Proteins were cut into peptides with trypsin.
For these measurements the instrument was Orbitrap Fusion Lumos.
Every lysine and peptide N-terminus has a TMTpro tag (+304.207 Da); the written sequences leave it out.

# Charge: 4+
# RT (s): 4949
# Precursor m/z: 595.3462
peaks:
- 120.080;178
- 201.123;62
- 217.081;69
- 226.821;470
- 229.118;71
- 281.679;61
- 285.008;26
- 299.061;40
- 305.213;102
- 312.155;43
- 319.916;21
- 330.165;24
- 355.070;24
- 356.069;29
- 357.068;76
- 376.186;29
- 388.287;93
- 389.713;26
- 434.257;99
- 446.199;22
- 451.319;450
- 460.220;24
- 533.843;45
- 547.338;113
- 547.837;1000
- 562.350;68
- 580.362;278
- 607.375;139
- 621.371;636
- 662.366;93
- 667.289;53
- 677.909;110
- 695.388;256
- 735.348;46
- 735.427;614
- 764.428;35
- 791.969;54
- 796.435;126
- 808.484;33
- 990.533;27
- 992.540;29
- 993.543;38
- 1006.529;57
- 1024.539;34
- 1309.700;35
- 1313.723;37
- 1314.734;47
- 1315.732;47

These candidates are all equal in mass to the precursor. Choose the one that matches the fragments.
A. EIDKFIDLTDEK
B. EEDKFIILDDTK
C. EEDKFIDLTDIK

Best fit: A
Totals of matched b and y ions: 13 for A, 2 for B and 2 for C.

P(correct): 99%
Peak identities:
451.319: y1 +K
580.362: y2 +E
695.388: y3 +D
796.435: y4 +T
1024.539: y6 +DL
434.257: b1 +E
547.338: b2 +I
662.366: b3 +D
547.837: b4²⁺ +K
621.371: b5²⁺ +F
677.909: b6²⁺ +I
735.427: b7²⁺ +D
791.969: b8²⁺ +L
562.350: y2-H2O
281.679: y2-H2O²⁺
389.713: y4-H2O²⁺
1006.529: y6-H2O
201.123: internal ID-CO
217.081: internal TD
229.118: internal ID
312.155: internal DLT-H2O
330.165: internal DLT
376.186: internal FID
808.484: internal IDKF
120.080: immonium F
305.213: tag ion